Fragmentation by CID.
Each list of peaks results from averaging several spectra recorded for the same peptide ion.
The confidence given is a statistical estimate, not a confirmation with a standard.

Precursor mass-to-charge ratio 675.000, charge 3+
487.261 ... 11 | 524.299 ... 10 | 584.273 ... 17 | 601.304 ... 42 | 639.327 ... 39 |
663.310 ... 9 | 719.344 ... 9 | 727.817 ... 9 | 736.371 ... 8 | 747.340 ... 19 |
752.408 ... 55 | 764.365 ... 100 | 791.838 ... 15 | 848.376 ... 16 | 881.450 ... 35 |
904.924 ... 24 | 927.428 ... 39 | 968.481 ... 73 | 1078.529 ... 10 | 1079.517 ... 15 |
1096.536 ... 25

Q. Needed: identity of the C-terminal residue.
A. Lysine [K].

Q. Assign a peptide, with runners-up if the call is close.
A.
* KNMLNYYQSEIDTIYK: 0.99

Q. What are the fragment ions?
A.
mz,ion
487.261,b4
524.299,y4
584.273,b5-NH3
601.304,b5
639.327,y5
736.371,a6
747.340,b6-NH3
752.408,y6
764.365,b6
881.450,y7
927.428,b7
968.481,y8
1078.529,y9-H2O
1079.517,y9-NH3
1096.536,y9

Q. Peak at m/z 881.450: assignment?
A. That peak, m/z 881.450, is y7: the last 7 residues (EIDTIYK), charge 1+.

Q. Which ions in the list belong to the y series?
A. y4, y5, y6, y7, y8 and y9.

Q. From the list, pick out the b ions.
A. b4, b5, b6 and b7.

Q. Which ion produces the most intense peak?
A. m/z 764.365: b6, the first 6 residues (KNMLNY), charge 1+.